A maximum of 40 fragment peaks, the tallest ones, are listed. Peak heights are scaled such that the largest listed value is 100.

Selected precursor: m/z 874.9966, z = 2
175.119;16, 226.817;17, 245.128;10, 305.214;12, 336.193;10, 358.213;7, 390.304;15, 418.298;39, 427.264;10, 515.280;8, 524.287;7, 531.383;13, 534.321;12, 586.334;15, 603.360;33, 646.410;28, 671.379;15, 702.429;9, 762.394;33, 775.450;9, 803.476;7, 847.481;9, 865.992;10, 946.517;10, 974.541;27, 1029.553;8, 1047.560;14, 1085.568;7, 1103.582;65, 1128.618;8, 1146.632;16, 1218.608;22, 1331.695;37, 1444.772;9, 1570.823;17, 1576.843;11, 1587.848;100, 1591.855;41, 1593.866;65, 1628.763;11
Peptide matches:
  [TMTpro]-LLDEGNTVPFIAR (0.99)
PTMs: a TMTpro tag on the N-terminus; Formula: C73[13C]7H130N18[15N]2O23; Matched intensity: 54%; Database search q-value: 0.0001
Identified fragments: 175.12: y1, 603.36: y5, 702.43: y6, 803.48: y7, 974.54: y9, 1103.58: y10, 1218.61: y11, 1331.70: y12, 418.30: b1, 531.38: b2, 646.41: b3, 775.45: b4, 946.52: b6, 1047.56: b7, 1146.63: b8, 586.33: y5-NH3, 1085.57: y10-H2O, 1029.55: b7-H2O, 1128.62: b8-H2O, 390.30: a1, 865.99: precursor-H2O^2+, 245.13: int PF, 358.21: int PFI, 305.21: tag ion

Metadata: Peptides were produced with trypsin as the protease. These spectra were measured on Orbitrap Fusion Lumos.